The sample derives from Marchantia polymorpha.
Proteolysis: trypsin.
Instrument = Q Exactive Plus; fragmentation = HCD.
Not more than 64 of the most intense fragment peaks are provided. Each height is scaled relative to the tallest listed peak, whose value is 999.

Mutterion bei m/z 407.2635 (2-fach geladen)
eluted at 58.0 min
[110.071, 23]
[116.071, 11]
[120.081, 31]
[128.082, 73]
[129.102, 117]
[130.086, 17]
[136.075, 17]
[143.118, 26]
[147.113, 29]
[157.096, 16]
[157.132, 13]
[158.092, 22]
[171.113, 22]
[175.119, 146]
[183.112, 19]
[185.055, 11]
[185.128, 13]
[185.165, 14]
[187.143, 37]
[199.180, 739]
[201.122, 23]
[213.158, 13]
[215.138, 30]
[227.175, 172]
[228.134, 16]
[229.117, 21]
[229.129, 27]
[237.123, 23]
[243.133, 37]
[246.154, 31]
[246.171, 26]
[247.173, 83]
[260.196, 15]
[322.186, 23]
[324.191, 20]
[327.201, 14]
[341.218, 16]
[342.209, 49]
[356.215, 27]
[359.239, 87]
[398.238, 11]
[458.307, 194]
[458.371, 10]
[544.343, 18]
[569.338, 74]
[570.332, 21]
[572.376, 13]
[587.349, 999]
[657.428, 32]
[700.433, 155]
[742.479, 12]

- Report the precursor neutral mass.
  The value is 812.512 Da, the product of (m/z − 1.00728) and 2.

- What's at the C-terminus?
  Arginine [R].

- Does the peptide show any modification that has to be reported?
  No, none to report.

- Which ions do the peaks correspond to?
  587.349: y5, 199.180: a2, 458.307: y4, 227.175: b2, 700.433: y6, 175.119: y1, 359.239: y3, 569.338: y5-H2O, 342.209: y3-NH3, 243.133: internal IE, 246.154: y2, 215.138: internal IE-CO, 229.129: y2-NH3, 356.215: b3, 201.122: internal EV-CO, 158.092: y1-NH3, 229.117: internal EV, 185.165: internal VL-CO, 185.128: internal LA, 157.132: internal LA-CO, 213.158: internal VL

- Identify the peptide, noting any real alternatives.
  LIEVLAR (99%)